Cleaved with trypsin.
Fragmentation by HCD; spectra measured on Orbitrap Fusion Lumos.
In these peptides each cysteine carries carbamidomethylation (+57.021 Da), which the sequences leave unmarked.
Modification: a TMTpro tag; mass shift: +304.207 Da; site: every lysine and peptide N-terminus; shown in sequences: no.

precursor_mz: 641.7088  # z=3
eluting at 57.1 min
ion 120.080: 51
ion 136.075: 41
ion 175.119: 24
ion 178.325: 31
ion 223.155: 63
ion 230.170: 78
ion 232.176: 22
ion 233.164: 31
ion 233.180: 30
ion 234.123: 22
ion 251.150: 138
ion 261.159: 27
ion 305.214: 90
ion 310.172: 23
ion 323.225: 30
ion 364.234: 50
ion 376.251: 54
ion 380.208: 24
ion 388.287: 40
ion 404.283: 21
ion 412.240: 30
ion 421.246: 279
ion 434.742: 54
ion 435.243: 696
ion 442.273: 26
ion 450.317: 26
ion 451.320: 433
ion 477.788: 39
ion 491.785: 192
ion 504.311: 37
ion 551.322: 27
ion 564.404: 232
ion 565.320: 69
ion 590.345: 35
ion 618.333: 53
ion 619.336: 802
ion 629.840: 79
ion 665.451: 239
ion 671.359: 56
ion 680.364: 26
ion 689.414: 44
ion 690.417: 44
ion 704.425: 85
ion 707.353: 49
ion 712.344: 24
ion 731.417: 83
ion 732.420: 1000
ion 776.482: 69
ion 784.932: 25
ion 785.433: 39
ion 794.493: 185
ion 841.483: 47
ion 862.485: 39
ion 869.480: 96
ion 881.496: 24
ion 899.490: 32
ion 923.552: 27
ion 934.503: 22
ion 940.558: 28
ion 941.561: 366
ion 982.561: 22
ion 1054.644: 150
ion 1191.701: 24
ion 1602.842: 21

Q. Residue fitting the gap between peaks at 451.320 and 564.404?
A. Here the gap is 113.084, a match for leucine or isoleucine (L/I) with its residue mass of 113.084.

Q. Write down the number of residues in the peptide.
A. It has 11 residues.

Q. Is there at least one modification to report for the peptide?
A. No, nothing to report.

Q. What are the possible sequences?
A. AQDLHLFETLK, 0.99

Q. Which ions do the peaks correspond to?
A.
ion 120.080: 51 F immonium
ion 136.075: 41 unassigned
ion 175.119: 24 unassigned
ion 178.325: 31 unassigned
ion 223.155: 63 internal LH-CO
ion 230.170: 78 unassigned
ion 232.176: 22 unassigned
ion 233.164: 31 internal LF-CO
ion 233.180: 30 unassigned
ion 234.123: 22 unassigned
ion 251.150: 138 internal LH
ion 261.159: 27 internal LF
ion 305.214: 90 intact tag
ion 310.172: 23 unassigned
ion 323.225: 30 unassigned
ion 364.234: 50 internal LHL
ion 376.251: 54 b1+
ion 380.208: 24 unassigned
ion 388.287: 40 unassigned
ion 404.283: 21 unassigned
ion 412.240: 30 unassigned
ion 421.246: 279 unassigned
ion 434.742: 54 unassigned
ion 435.243: 696 b5++
ion 442.273: 26 unassigned
ion 450.317: 26 unassigned
ion 451.320: 433 y1+
ion 477.788: 39 unassigned
ion 491.785: 192 b6++
ion 504.311: 37 b2+
ion 551.322: 27 unassigned
ion 564.404: 232 y2+
ion 565.320: 69 b7++
ion 590.345: 35 unassigned
ion 618.333: 53 unassigned
ion 619.336: 802 b3+
ion 629.840: 79 b8++
ion 665.451: 239 y3+
ion 671.359: 56 b9-H2O++
ion 680.364: 26 b9++
ion 689.414: 44 unassigned
ion 690.417: 44 unassigned
ion 704.425: 85 a4+
ion 707.353: 49 unassigned
ion 712.344: 24 unassigned
ion 731.417: 83 unassigned
ion 732.420: 1000 b4+
ion 776.482: 69 y4-H2O+
ion 784.932: 25 unassigned
ion 785.433: 39 unassigned
ion 794.493: 185 y4+
ion 841.483: 47 a5+
ion 862.485: 39 unassigned
ion 869.480: 96 b5+
ion 881.496: 24 unassigned
ion 899.490: 32 unassigned
ion 923.552: 27 y5-H2O+
ion 934.503: 22 unassigned
ion 940.558: 28 unassigned
ion 941.561: 366 y5+
ion 982.561: 22 b6+
ion 1054.644: 150 y6+
ion 1191.701: 24 y7+
ion 1602.842: 21 unassigned

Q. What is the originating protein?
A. NBAS subunit of NRZ tethering complex (NBAS, A2RRP1), residues 1723 to 1733.

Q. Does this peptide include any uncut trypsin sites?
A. There are none.

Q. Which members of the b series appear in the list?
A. b1, b2, b3, b4, b5, b6, b7, b8 and b9.

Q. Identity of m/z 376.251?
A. The identity of the m/z 376.251 peak is b1+: the first residue (A), charge 1+.